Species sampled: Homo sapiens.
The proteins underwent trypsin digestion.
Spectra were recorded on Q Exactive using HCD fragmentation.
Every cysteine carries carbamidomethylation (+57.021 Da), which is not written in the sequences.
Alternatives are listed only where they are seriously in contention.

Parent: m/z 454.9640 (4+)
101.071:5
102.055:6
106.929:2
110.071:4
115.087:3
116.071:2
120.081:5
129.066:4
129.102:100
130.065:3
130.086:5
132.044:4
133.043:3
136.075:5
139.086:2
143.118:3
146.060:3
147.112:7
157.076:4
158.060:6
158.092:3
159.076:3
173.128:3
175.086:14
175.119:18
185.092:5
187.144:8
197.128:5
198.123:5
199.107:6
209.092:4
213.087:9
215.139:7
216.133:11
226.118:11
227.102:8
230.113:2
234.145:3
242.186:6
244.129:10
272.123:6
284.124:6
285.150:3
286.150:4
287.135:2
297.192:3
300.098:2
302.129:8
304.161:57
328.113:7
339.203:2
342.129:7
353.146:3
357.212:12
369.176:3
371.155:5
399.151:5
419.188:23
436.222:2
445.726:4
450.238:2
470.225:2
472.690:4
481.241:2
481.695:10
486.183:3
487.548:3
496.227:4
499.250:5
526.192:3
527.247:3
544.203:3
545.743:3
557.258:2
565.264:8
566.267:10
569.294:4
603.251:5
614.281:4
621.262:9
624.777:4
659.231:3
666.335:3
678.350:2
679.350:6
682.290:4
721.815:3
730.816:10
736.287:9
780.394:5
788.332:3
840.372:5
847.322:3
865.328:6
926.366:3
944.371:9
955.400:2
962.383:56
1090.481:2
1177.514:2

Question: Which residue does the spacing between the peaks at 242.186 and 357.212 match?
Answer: Observed 115.026, residue mass 115.027, matched to aspartate (D).

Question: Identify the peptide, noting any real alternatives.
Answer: {"IKDPDASKPEDW(ox)DER": "90%"}

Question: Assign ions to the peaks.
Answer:
* 175.119 = y1 +R
* 304.161 = y2 +E
* 419.188 = y3 +D
* 621.262 = y4 +W(ox)
* 736.287 = y5 +D
* 865.328 = y6 +E
* 962.383 = y7 +P
* 481.695 = y7++
* 1090.481 = y8 +K
* 545.743 = y8++
* 1177.514 = y9 +S
* 624.777 = y10++ +A
* 682.290 = y11++ +D
* 730.816 = y12++ +P
* 487.548 = y12+++
* 788.332 = y13++ +D
* 242.186 = b2 +IK
* 357.212 = b3 +D
* 569.294 = b5 +PD
* 285.150 = b5++
* 158.092 = y1-NH3
* 286.150 = y2-H2O
* 287.135 = y2-NH3
* 603.251 = y4-H2O
* 302.129 = y4-H2O++
* 847.322 = y6-H2O
* 944.371 = y7-H2O
* 472.690 = y7-H2O++
* 721.815 = y12-H2O++
* 339.203 = b3-H2O
* 159.076 = int(AS)
* 185.092 = int(DP-CO)
* 198.123 = int(SK-H2O)
* 199.107 = int(PE-CO)
* 209.092 = int(PE-H2O)
* 213.087 = int(DP)
* 216.133 = int(SK)
* 227.102 = int(PE)
* 244.129 = int(KD)
* 284.124 = int(PDA)
* 328.113 = int(DPD)
* 342.129 = int(PED)
* 371.155 = int(PDAS)
* 399.151 = int(DPDA)
* 470.225 = int(KPED)
* 499.250 = int(PDASK)
* 544.203 = int(PEDW(ox))
* 659.231 = int(PEDW(ox)D)
* 102.055 = Imm-E

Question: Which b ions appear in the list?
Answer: b2, b3 and b5.